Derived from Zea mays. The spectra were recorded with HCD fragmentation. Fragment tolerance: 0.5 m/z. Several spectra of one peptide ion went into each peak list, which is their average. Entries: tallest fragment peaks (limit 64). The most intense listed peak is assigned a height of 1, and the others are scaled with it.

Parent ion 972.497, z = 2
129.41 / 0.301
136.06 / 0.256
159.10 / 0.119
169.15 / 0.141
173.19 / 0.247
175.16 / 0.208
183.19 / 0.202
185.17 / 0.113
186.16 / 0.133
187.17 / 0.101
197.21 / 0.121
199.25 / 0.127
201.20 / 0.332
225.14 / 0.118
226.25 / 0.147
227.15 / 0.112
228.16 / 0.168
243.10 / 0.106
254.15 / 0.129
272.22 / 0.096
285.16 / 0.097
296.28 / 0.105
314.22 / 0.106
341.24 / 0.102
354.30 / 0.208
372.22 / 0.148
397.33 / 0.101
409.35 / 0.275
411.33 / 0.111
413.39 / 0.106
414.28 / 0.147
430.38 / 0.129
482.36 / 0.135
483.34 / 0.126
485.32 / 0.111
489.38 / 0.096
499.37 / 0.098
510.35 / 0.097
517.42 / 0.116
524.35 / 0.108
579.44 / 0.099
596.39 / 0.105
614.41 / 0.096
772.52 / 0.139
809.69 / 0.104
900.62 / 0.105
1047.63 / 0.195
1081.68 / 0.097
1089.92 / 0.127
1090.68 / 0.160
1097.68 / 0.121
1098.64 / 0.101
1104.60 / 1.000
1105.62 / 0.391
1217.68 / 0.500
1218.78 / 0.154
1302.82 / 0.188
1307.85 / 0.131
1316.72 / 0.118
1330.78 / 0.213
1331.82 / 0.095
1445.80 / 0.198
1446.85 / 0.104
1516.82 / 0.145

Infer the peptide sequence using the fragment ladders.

Precursor: m/z 972.497; charge: 2+; neutral mass: 1942.979 Da.

Reading the y ions from the C-terminus, with water plus a proton (19.018) as the start:
y1 175.16: +156.14 = R
y(n) 409.35: +234.19 = a gap that this step does not resolve
y(n) 524.35: +115.00 = D
y(n) 772.52: +248.17 = a gap that may be F + T, or M(+15.99) + T (this step gives no order)
y(n) 900.62: +128.10 = K/Q
y(n) 1047.63: +147.01 = F
y(n) 1104.60: +56.97 = G
y(n) 1217.68: +113.08 = L/I
y(n) 1330.78: +113.10 = L/I
y(n) 1445.80: +115.02 = D
y(n) 1516.82: +71.02 = A
From: last y ion; to: whole peptide (MH+); difference: 427.17 = a gap that this step does not resolve

Beginning at a proton (1.007), read the b ions from the N-terminus:
b2 201.20: +200.19 = a gap that may be A + E, or C + P, or L/I + S, or T + V (this step gives no order)
b3 314.22: +113.02 = L/I
b5 499.37: +185.15 = a gap that may be A + N, or G + K/Q (this step gives no order)
b6 614.41: +115.04 = D

Given the precursor mass, the b ion at 314.22 and the y ion at 1516.82 break bonds that are 113.95 apart: N

Result: [200.19]LNADLLGF(K/Q)[248.17]D[234.19]R, incomplete where a mass is shown. Mass does not tell L from I, so L stands for either.

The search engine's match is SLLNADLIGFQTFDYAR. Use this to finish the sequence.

Gap 200.19 -> SL (200.116)
Gap 248.17 -> TF (248.116)
Gap 234.19 -> YA (234.100)
Whole peptide: calculated 1942.979 Da, measured 1942.979.

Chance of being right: 99%
Peak labels:
175.16  y_1
409.35  y_3
524.35  y_4
772.52  y_6
900.62  y_7
1047.63  y_8
1104.60  y_9
1217.68  y_10
1330.78  y_11
1445.80  y_12
1516.82  y_13
201.20  b_2
314.22  b_3
499.37  b_5
614.41  b_6
228.16  y_2-H2O
183.19  b_2-H2O
296.28  b_3-H2O
411.33  b_4-NH3
482.36  b_5-NH3
596.39  b_6-H2O
173.19  a_2
136.06  imm(Y)
1105.62  y_9 isotope
1218.78  y_10 isotope
1331.82  y_11 isotope
1446.85  y_12 isotope